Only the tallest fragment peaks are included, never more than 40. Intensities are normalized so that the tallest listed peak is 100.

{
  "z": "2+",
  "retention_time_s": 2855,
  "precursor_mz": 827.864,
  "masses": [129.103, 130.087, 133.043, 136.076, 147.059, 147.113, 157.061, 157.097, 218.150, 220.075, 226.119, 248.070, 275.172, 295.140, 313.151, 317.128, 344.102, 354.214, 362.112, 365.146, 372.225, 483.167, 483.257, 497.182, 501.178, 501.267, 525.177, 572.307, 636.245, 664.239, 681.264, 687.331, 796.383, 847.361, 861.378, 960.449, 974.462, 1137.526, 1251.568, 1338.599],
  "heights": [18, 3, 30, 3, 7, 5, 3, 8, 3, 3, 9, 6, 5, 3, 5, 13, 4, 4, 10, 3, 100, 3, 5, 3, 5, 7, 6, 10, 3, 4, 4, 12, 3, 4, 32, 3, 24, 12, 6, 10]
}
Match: GVC[Carbamidomethyl]SNYLC[Propionamide]DAEPGAK
Chance of being right: 90%
Elemental formula: C68H107N19O25S2 | Calculated mass: 1653.7127 Da | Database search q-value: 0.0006 | From protein: ferredoxin--NADP(+) reductase (Esi_0112_0005, D8LCX8) | Residues: 200-214 | Neutral mass: 1653.713 Da | Residues the ladder does not order: G1-V2
Peak annotations: 129.103 [a2], 130.087 [y1-17], 133.043 [Imm-C(cam)], 136.076 [Imm-Y], 147.113 [y1], 157.097 [b2], 218.150 [y2], 220.075 [internal-C[Carbamidomethyl]S-28], 226.119 [internal-PGA], 248.070 [internal-C[Carbamidomethyl]S], 275.172 [y3], 317.128 [b3], 344.102 [internal-C[Carbamidomethyl]SN-18], 354.214 [y4-18], 362.112 [internal-C[Carbamidomethyl]SN], 365.146 [internal-SNY], 372.225 [y4], 483.257 [y5-18], 501.178 [b5-17], 501.267 [y5], 525.177 [internal-C[Carbamidomethyl]SNY], 572.307 [y6], 664.239 [b6-17], 681.264 [b6], 687.331 [y7], 861.378 [y8], 974.462 [y9], 1137.526 [y10], 1251.568 [y11], 1338.599 [y12]

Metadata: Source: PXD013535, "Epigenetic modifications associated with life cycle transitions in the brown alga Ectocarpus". The biological material was derived from Ectocarpus siliculosus. Conditions of this sample: strain: Ec32; material: histones from isolated nuclei; extract: acid-extracted histones, SDS-PAGE gel band, protease digest. Peptides were produced with trypsin as the protease. Peptides were fragmented with HCD and the spectra were recorded on Q Exactive HF-X.